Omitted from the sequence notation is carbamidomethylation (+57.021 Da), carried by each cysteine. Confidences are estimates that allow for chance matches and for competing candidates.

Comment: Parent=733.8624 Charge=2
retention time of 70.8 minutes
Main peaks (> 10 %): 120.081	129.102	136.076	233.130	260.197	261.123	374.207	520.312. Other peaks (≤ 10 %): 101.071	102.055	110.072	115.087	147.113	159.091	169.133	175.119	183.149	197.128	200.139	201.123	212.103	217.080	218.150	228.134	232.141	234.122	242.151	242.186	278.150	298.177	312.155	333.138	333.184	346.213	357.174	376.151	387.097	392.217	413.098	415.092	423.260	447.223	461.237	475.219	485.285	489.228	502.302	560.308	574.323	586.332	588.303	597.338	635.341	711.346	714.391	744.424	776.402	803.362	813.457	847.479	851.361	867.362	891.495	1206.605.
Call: M(+15.99)LDEAFGILQDAK - 99%
Mods: oxidation on M1; Calculated mass: 1465.7123 Da; Intensity explained: 33%; Cleavages seen: 8 of 12; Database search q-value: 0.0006; Observed mass: 1465.710 Da; Residues whose order the peaks leave open: M1-L2, E4-A5, G7-I8, Q10-D11
Matched peaks: imm Q (101.071); imm E (102.055); imm F (120.081); y1-H2O (129.102); y1 (147.113); b2-CH4SO (197.128); y2-H2O (200.139); y2-NH3 (201.123); y2 (218.150); a2 (233.130); b2 (261.123); b3-CH4SO (312.155); LQD internal (357.174); b3 (376.151); y4 (461.237); y5 (574.323); y7 (744.424); y8 (891.495); y11 (1206.605)

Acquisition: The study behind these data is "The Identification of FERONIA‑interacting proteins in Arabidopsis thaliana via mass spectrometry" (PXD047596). Species of origin: Arabidopsis thaliana. The digesting enzyme was trypsin. Fragment spectra were generated by HCD and measured on Q Exactive HF-X.